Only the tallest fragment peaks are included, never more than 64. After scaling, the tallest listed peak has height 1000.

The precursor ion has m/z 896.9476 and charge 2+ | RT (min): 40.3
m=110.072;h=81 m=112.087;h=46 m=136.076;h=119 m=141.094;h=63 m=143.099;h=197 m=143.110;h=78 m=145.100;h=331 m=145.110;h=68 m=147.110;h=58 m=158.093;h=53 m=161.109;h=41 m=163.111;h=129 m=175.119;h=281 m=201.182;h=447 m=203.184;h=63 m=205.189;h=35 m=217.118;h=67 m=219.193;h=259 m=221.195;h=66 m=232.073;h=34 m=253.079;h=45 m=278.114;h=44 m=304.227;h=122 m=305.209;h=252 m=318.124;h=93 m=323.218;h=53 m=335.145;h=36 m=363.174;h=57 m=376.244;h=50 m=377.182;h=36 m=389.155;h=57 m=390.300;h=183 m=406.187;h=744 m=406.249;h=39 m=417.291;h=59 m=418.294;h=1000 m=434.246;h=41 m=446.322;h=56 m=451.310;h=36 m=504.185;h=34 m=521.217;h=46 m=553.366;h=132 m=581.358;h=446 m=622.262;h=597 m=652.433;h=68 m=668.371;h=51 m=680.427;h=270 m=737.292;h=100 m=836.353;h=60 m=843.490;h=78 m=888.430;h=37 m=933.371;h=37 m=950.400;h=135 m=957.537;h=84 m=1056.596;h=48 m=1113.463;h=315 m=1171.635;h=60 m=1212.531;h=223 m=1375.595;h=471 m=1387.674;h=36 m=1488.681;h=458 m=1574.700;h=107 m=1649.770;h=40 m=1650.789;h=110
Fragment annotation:
175.119: y1
335.145: y2
406.187: y3
521.217: y4
622.262: y5
737.292: y6
836.353: y7
950.400: y8
1113.463: y9
1212.531: y10
1375.595: y11
418.294: b1
581.358: b2
680.427: b3
843.490: b4
957.537: b5
1056.596: b6
1171.635: b7
158.093: y1-NH3
318.124: y2-NH3
389.155: y3-NH3
504.185: y4-NH3
933.371: y8-NH3
390.300: a1
553.366: a2
652.433: a3
888.430: parent-NH3²⁺
232.073: internal-AC(cam)
278.114: internal-YN
377.182: internal-VYN
112.087: R-NH3 immonium
136.076: Y immonium
Match: (itraq8)-LYVYNVDTDAC(cam)R
Reliability: very strong, 99%
Could also be: none found
Mods: an iTRAQ 8-plex tag on the N-terminus and carbamidomethylation on C11
Chemical formula: C71[13C]7H121N20[15N]O25S
Mass error: +2.1 ppm
Share of listed intensity explained: 62%
Bond coverage: 11 of 11
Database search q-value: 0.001

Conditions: The sample was obtained from Penaeus vannamei. Conditions of this sample: material: hepatopancreas; treatment: white spot syndrome virus infection; time: 12 h post infection. Enzymatic digestion was performed using trypsin. Spectra were acquired on Q Exactive HF.